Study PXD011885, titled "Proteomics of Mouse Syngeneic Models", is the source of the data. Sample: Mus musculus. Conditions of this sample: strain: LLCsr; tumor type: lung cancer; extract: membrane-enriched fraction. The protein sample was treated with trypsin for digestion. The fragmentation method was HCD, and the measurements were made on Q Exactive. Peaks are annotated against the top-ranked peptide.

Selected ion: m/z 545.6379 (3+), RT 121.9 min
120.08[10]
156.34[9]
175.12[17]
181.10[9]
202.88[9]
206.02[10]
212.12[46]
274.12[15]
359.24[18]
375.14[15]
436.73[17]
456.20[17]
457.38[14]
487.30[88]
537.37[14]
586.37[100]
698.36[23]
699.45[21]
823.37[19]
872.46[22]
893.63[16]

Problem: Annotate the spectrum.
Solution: [(175.12, "y1 +R"), (359.24, "y3 +AL"), (487.30, "y4 +Q"), (586.37, "y5 +V"), (699.45, "y6 +L"), (274.12, "b2 +LC[+57.0215]"), (823.37, "b7")]

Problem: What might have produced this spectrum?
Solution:
#1 LC[+57.0215]IYTGDLLVQALR [0.99]

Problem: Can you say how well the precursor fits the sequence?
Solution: Error in ppm: +3.5 (calculated m/z 545.6360).